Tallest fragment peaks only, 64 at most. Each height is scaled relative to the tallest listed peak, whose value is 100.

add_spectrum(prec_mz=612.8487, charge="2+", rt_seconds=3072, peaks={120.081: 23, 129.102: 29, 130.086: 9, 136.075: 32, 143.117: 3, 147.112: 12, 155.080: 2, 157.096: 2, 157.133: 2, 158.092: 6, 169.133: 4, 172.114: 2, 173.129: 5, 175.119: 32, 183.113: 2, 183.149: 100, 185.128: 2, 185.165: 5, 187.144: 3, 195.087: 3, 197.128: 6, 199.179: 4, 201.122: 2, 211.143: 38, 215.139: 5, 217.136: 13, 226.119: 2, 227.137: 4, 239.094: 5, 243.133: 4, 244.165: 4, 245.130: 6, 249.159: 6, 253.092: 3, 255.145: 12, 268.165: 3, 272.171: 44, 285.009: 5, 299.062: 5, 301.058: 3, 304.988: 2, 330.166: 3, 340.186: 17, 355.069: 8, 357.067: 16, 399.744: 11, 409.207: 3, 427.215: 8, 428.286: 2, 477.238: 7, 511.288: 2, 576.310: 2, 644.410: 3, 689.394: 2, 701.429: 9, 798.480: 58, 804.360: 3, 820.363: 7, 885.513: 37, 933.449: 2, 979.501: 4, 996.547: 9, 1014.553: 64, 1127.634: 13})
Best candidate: PIESPGGSVLLR
Conf.: 99%
Modified residues: none | Chemical formula: C54H93N15O17 | Theoretical neutral mass: 1223.6874 Da | Precursor mass error: -3.7 ppm | Bonds covered: 7 of 11 | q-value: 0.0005 | Taxon: Mus musculus | Order not shown by the fragments: G7-L11
Ions assigned: y1 at 175.119; y6 at 644.410; y7 at 701.429; y8 at 798.480; y8^2 at 399.744; y9 at 885.513; y10 at 1014.553; y11 at 1127.634; b2 at 211.143; b3 at 340.186; b4 at 427.215; y1-NH3 at 158.092; y10-H2O at 996.547; b4-H2O at 409.207; a2 at 183.149; PG internal at 155.080; IE-CO internal at 215.139; IE internal at 243.133; IES internal at 330.166; PGGSVL internal at 511.288

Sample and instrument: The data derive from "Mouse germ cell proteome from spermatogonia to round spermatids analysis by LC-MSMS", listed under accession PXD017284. Sample origin: Mus musculus. Experimental condition: material: male germ cells; fraction: fraction 4. Proteins were proteolysed with trypsin. MS2 spectra: HCD, acquired on Q Exactive HF.